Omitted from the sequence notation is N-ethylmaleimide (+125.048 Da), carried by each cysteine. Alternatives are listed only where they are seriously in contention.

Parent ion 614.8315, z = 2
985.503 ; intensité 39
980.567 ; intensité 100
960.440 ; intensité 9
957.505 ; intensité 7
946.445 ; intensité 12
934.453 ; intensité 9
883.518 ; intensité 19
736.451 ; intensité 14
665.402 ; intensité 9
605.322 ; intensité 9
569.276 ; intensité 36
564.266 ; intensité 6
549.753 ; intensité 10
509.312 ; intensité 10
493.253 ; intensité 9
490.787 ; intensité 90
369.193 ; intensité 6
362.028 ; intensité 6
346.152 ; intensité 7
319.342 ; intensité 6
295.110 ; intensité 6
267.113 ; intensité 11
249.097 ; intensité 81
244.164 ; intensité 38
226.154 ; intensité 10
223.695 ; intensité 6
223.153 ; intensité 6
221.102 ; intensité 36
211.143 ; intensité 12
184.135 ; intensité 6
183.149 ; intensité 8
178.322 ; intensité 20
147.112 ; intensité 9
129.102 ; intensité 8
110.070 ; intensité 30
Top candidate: [-17.0265]-QHPFARPPAPK (confident)
Theoretical neutral mass: 1227.6513 Da
Precursor error: -2.3 ppm
Matched intensity: 74%
Cleavages seen: 7 of 10
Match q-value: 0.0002
Precursor neutral mass: 1227.648 Da
Order not shown by the fragments: Q1-H2, P7-A9
Assigned peaks: [(147.11, "y1 +K"), (244.16, "y2 +P"), (509.31, "y5 +PPA"), (665.40, "y6 +R"), (736.45, "y7 +A"), (883.52, "y8 +F"), (980.57, "y9 +P"), (490.79, "y9^2+"), (249.10, "b2 +[-17.0265]-QH"), (346.15, "b3 +P"), (564.27, "b5 +FA"), (985.50, "b9"), (493.25, "b9^2+"), (129.10, "y1-18"), (226.15, "y2-18"), (221.10, "a2"), (957.51, "a9"), (110.07, "imm(H)")]

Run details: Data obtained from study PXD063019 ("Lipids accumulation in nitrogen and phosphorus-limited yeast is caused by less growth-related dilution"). Species listed for the study: Yarrowia lipolytica and Rhodotorula toruloides. Experimental condition: strain: IFO0880; material: cells; method: label-free data-dependent acquisition, Orbitrap Fusion Lumos. Proteins were digested with trypsin. The peptide ions were fragmented by HCD.